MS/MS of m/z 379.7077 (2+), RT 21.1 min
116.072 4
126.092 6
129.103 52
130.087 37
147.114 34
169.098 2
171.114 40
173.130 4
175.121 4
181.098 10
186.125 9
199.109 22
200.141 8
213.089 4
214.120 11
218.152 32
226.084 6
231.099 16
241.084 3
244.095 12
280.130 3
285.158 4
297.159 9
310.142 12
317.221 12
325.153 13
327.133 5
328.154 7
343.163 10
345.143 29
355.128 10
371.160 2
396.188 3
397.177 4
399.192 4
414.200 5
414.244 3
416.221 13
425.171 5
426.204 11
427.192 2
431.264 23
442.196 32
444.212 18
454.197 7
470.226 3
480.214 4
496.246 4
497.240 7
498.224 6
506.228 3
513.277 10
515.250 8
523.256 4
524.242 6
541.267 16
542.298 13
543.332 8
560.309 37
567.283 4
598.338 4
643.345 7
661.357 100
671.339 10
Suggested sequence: PTENVAK (0.99)
PTMs: none; Calculated mass: 757.3970 Da; Backbone bonds with an ion: 6 of 6; Protein match: Mitochondrial-processing peptidase subunit alpha (PMPCA, Q10713); Position in protein: 226-232
Explained peaks: 661.357 (y6), 129.103 (y1-H2O), 171.114 (a2), 560.309 (y5), 130.087 (y1-NH3), 147.114 (y1), 218.152 (y2), 442.196 (b4), 345.143 (TEN internal), 431.264 (y4), 199.109 (b2), 444.212 (TENV internal), 541.267 (b5), 231.099 (TE internal), 325.153 (ENV-H2O internal), 542.298 (y5-H2O), 244.095 (EN internal), 317.221 (y3), 310.142 (b3-H2O), 214.120 (NV internal), 343.163 (ENV internal), 181.098 (b2-H2O), 186.125 (NV-CO internal), 200.141 (y2-H2O), 643.345 (y6-H2O), 328.154 (b3), 226.084 (EN-H2O internal), 524.242 (b5-NH3), 425.171 (b4-NH3), 327.133 (TEN-H2O internal), 414.200 (a4), 285.158 (NVA internal), 213.089 (TE-H2O internal), 523.256 (b5-H2O)

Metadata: Sampled organism(s): Homo sapiens. Tandem mass spectra were obtained by HCD.